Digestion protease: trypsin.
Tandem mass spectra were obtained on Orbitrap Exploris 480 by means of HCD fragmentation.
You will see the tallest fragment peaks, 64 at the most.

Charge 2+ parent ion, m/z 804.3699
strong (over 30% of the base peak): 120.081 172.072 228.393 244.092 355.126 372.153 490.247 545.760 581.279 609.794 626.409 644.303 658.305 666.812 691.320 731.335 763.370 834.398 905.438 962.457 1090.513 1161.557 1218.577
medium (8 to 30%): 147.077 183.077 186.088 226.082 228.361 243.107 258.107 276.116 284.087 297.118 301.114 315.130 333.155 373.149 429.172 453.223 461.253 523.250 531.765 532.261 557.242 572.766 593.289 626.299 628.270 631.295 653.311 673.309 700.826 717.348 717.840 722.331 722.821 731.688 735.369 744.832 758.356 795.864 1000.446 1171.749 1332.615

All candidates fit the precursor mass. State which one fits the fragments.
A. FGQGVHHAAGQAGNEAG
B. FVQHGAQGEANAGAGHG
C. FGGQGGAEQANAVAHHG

A, sequence FGQGVHHAAGQAGNEAG.

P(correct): 0.99
Fragment ions: 120.081 (imm F), 147.077 (y2), 172.072 (int GN), 186.088 (int GQ), 226.082 (int NE-H2O), 243.107 (int GQG), 244.092 (int NE), 258.107 (y3-H2O), 276.116 (y3), 297.118 (int NEA-H2O), 301.114 (int GNE), 315.130 (int NEA), 333.155 (b3), 372.153 (y4-H2O), 373.149 (b4-NH3), 429.172 (y5-H2O), 453.223 (b9++), 545.760 (b11++), 572.766 (b12-NH3++), 581.279 (b12++), 609.794 (b13++), 626.299 (b6), 628.270 (y7-H2O), 658.305 (b14-NH3++), 666.812 (b14++), 722.331 (b15-H2O++), 722.821 (b15-NH3++), 731.335 (b15++), 735.369 (a7), 763.370 (b7), 795.864 (p-NH3++), 834.398 (b8), 905.438 (b9), 962.457 (b10), 1090.513 (b11), 1161.557 (b12), 1218.577 (b13), 1332.615 (b14)